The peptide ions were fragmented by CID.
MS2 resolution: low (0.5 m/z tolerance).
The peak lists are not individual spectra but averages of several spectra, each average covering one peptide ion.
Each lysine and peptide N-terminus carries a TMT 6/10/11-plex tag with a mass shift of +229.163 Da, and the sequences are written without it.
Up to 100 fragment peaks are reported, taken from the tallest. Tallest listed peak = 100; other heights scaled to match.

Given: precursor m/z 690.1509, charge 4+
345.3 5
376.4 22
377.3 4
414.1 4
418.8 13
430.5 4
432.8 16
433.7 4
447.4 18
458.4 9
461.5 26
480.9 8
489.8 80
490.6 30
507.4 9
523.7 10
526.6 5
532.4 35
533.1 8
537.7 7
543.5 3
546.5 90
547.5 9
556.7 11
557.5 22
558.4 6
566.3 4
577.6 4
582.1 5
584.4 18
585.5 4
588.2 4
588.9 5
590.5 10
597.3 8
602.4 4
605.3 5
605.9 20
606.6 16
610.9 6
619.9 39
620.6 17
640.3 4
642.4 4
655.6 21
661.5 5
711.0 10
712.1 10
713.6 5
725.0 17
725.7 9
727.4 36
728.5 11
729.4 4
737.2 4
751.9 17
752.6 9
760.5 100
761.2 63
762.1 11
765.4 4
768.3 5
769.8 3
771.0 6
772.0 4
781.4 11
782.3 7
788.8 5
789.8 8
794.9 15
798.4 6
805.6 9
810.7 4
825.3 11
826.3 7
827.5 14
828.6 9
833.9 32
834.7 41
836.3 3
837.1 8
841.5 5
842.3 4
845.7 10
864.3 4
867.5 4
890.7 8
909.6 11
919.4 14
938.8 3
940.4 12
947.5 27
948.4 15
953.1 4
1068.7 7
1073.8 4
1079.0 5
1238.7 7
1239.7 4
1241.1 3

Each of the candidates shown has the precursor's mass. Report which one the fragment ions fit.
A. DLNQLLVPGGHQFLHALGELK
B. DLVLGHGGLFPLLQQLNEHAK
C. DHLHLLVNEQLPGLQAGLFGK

B, sequence DLVLGHGGLFPLLQQLNEHAK. The counts of b and y ions that match are 16 for A, 35 for B and 10 for C.

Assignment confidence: secure
Peak labels:
- y11 2+, 760.5
- b9 2+, 546.5
- b8 2+, 489.8
- b10 2+, 619.9
- y12 2+, 833.9
- y15 2+, 947.5
- b7 2+, 461.5
- y1, 376.4
- b3, 557.5
- y9 2+, 655.6
- y2, 447.4
- y3, 584.4
- b12 2+, 725.0
- b6 2+, 432.8
- y14 2+, 919.4
- y5, 827.5
- y12 3+, 556.7
- b15 2+, 909.6
- b14 2+, 845.7
- y20 3+, 805.6
- y5 M+1, 828.6
- b2, 458.4
- y13 2+, 890.7
- b10, 1238.7
- y7, 1068.7
- b3 M+1, 558.4
- y4, 713.6
- b1, 345.3
- y3 M+1, 585.5
- b10 M+1, 1239.7
- y1 M+1, 377.3